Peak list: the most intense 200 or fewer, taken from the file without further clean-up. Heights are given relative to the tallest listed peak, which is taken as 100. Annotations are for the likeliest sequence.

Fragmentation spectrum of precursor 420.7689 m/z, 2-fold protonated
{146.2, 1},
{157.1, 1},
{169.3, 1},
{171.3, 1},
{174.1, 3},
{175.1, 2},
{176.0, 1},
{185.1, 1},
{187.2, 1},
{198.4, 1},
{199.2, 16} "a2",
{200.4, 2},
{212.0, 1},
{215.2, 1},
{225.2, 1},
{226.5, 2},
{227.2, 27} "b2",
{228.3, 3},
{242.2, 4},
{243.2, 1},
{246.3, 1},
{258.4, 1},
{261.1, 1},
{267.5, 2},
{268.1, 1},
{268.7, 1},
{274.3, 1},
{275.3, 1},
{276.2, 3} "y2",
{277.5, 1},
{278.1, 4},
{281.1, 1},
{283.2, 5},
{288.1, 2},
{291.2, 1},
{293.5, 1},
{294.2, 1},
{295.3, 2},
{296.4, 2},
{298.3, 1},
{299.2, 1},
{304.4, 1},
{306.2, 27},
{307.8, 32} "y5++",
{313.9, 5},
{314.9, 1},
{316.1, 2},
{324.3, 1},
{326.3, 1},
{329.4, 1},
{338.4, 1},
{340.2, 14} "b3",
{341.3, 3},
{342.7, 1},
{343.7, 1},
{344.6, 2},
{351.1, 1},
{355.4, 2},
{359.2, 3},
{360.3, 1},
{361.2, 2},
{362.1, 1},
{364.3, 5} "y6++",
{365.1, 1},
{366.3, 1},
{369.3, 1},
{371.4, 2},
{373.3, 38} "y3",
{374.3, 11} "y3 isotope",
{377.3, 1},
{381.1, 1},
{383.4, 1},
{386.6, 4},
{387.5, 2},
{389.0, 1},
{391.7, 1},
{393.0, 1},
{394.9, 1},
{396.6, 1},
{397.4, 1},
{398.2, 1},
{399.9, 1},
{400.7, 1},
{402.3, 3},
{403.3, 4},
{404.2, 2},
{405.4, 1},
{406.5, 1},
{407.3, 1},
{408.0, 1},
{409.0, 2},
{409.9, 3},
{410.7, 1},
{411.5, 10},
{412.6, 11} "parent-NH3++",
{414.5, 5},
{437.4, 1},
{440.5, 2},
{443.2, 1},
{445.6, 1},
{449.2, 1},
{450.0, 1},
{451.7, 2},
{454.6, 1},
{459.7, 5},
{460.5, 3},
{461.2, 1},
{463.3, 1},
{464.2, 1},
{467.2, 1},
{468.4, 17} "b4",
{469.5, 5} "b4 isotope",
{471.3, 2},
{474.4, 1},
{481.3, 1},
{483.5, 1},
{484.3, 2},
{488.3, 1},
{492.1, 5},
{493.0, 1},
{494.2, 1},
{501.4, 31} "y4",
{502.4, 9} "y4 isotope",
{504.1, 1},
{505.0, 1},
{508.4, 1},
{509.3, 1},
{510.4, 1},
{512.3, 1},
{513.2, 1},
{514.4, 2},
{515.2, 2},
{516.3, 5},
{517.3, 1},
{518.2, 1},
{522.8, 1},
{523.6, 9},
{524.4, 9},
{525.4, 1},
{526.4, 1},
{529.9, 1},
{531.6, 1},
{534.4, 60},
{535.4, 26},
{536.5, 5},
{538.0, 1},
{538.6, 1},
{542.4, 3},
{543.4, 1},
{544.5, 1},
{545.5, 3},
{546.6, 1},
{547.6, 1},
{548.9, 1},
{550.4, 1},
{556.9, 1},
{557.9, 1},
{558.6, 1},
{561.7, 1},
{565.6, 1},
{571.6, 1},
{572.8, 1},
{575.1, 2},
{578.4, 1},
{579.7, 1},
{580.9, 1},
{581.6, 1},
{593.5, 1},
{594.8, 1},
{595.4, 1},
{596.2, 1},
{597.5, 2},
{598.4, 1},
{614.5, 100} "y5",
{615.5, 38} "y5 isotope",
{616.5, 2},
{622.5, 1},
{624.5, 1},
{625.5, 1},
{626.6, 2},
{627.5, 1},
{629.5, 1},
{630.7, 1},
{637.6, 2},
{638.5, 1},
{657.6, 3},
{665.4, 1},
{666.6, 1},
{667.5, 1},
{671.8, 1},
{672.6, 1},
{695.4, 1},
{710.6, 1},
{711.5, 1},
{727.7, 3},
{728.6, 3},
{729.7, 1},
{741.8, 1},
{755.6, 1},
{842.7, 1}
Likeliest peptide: LLIQPTR, possible or LLLQPTR, possible

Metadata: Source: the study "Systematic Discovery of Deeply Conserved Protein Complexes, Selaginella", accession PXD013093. Material from Selaginella moellendorffii was analysed. Digestion enzyme: trypsin. Measured on Orbitrap Fusion Lumos. Fragments were measured at unit resolution, so match them within 0.5 m/z.